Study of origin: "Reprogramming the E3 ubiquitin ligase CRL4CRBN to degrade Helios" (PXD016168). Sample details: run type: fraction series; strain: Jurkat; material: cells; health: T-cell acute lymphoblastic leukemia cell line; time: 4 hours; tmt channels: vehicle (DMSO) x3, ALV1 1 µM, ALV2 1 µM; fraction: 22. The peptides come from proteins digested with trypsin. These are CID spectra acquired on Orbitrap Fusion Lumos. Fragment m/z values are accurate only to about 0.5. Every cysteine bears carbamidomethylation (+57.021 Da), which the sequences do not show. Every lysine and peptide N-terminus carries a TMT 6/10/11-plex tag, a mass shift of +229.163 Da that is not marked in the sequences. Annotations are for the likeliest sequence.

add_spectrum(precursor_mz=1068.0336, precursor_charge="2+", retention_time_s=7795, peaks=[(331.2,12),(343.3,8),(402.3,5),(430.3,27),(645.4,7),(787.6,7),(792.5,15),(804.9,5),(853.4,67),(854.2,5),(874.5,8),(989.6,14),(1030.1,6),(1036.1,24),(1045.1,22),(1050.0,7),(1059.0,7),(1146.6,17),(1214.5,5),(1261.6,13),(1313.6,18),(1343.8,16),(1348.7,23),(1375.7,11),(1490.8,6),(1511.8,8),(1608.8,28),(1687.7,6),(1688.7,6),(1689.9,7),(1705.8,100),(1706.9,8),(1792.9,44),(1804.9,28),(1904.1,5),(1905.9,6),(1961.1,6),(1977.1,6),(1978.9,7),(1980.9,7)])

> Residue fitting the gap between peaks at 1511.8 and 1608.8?
Subtraction gives 97.0, which matches the residue mass of proline (P) (97.1).

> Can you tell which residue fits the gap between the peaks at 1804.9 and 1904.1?
Gap of 99.2 observed, consistent with residue mass 99.1 for valine (V).

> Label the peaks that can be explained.
- y(3), 331.2
- y(6), 645.4
- y(7), 792.5
- y(10), 1146.6
- y(11), 1261.6
- y(12), 1348.7
- y(13), 1511.8
- y(14), 1608.8
- y(14)(2+), 804.9
- y(15), 1705.8
- y(15)(2+), 853.4
- y(16), 1792.9
- b(1), 343.3
- b(2), 430.3
- b(5), 787.6
- b(6), 874.5
- b(7), 989.6
- b(9), 1214.5
- b(10), 1343.8
- b(11), 1490.8
- b(13), 1689.9
- b(14), 1804.9
- b(15), 1904.1
- b(16), 1961.1
- y(15)-H2O, 1687.7
- a(2), 402.3
- precursor-H2O(2+), 1059.0
- y(15) M+1, 1706.9

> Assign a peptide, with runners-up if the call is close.
  LSPPYSS[+27.9949]PQEFAQDVGR (confidence 90%)

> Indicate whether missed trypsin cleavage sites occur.
No site was missed.